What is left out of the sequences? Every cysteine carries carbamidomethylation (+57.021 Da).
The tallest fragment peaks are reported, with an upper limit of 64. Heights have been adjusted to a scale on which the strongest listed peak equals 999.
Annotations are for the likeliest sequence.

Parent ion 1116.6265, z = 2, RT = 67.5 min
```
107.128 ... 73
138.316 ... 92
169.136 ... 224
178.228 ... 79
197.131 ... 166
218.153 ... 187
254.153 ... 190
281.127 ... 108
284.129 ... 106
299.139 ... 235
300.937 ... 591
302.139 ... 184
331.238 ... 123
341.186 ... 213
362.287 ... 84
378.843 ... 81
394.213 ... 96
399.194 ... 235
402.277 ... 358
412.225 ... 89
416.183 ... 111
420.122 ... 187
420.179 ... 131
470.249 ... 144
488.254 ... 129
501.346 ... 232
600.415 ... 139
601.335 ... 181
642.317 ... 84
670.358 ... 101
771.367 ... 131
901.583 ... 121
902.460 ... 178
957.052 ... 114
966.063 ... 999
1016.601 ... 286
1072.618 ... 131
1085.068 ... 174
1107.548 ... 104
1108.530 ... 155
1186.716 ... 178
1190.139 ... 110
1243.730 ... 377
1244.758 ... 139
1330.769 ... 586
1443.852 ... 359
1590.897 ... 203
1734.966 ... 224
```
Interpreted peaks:
218.153	y2 +AK
331.238	y3 +L
402.277	y4 +A
501.346	y5 +V
600.415	y6 +V
901.583	y9 +STI
1016.601	y10 +D
1186.716	y12 +GI
1243.730	y13 +G
1330.769	y14 +S
1443.852	y15 +L
1590.897	y16 +F
1734.966	y18 +GS
966.063	y20++ +PV
302.139	b3 +SDV
399.194	b4 +P
642.317	b7 +VGS
902.460	b9 +FL
957.052	y20-H2O++
284.129	b3-H2O
771.367	b8-H2O
169.136	int. VP-CO
197.131	int. VP
254.153	int. PVG
341.186	int. PVGS
488.254	int. PVGSF
Peptide matches: {"SDVPVGSFLSGGIDSTIVVALAK": "99%"}
Precursor mass error: +15.0 ppm
Share of listed intensity explained: 66%
Cleavages seen: 15 of 22
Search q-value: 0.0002
Protein match: asparagine synthase (glutamine-hydrolyzing) (asnB, A0A1D2LRT6)
Protein's organism: Brochothrix thermosphacta
Precursor neutral mass: 2231.238 Da

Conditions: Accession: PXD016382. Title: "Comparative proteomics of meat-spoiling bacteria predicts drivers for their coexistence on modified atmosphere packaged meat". Conditions of this sample: material: bacterial cells; medium: meat simulation medium; time: exponential growth phase. The proteins underwent trypsin digestion. The measurements used Q Exactive HF-X as the mass spectrometer and HCD for fragmentation.